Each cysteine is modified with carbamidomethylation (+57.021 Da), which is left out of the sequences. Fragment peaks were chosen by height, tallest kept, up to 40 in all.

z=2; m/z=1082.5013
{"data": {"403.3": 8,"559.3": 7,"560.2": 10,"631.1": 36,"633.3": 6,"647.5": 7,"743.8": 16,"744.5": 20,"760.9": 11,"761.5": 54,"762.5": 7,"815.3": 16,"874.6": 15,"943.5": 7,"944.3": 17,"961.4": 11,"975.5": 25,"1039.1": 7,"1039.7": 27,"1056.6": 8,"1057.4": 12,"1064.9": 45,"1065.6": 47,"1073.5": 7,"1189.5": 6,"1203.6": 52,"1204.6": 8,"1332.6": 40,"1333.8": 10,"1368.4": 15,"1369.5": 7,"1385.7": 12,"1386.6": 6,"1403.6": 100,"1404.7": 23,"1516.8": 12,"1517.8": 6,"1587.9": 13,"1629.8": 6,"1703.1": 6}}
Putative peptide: QAFDDAIAELDTLNEDSYK[Label:13C(6)]
Probability: 0.99
Elemental formula: C87[13C]6H140N22O37 | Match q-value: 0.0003 | Precursor neutral mass: 2162.988 Da | Residues whose order the peaks leave open: Q1-D5, L10-D11, L13-N14, E15-D16, S17-K19
Assigned peaks:
403.3: y3
647.5: y5
874.6: y7
975.5: y8
1203.6: y10
1332.6: y11
1403.6: y12
1516.8: y13
1587.9: y14
961.4: b9
1189.5: b11
559.3: b5-H2O
560.2: b5-NH3
631.1: b6-NH3
815.3: b8-NH3
943.5: b9-H2O
944.3: b9-NH3
1056.6: b10-H2O
1057.4: b10-NH3
1629.8: b15-NH3
744.5: b7-NH3 or y6-NH3
761.5: y6 or b7
1385.7: b13-H2O or y12-H2O
1204.6: y10 iso1
1333.8: y11 iso1
1404.7: y12 iso1

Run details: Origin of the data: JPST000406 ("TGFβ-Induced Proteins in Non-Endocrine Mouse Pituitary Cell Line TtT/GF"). This sample is of Mus musculus origin. Sample details: strain: TtT/GF; material: cultured cells; silac mix: vehicle (light) and TGFβ (heavy); fraction: fraction 1. Digestion of the proteins employed trypsin. Run on LTQ Orbitrap. Fragments were measured at unit resolution, so match them within 0.5 m/z.